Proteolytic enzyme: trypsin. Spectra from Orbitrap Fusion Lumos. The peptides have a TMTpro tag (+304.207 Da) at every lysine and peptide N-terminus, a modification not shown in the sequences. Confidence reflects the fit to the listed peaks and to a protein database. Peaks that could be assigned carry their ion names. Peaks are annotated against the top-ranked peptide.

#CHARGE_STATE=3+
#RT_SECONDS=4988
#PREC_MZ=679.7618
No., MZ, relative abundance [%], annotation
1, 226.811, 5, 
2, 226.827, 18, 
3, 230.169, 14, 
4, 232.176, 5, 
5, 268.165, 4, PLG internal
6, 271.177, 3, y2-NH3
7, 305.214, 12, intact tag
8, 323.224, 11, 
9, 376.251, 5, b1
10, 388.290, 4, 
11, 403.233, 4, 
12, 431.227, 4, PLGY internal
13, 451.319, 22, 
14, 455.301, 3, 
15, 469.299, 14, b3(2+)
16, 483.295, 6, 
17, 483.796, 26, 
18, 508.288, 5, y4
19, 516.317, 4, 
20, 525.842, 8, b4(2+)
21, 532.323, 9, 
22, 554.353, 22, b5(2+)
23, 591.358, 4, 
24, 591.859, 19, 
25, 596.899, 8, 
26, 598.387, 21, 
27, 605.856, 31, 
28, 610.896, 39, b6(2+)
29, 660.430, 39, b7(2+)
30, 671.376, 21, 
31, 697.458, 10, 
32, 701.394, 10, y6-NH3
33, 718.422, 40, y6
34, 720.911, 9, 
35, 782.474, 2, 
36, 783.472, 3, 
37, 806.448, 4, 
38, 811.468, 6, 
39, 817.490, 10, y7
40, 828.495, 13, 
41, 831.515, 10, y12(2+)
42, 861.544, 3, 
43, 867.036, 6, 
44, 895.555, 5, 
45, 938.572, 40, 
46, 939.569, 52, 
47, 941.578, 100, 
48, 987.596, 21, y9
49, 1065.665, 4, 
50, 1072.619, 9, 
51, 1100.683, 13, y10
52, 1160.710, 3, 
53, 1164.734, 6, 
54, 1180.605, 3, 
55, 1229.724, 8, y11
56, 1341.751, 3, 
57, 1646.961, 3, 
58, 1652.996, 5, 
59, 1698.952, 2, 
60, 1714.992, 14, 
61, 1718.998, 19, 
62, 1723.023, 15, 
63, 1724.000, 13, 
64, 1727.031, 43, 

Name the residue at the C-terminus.
Residue: arginine (R).

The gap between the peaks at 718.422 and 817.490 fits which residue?
Observed difference: 99.068. Matching residue: valine (V). Residue mass: 99.068.

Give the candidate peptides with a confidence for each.
AKELGLVPLGYLR
Probability: 0.99
Next best: -

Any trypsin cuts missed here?
Yes: after K2 (1 in all).

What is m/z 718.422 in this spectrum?
For m/z 718.422, the assignment is y6: the last 6 residues (PLGYLR), charge 1+.

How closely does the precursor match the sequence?
Against the calculated m/z of 679.7621, the error is -0.4 ppm.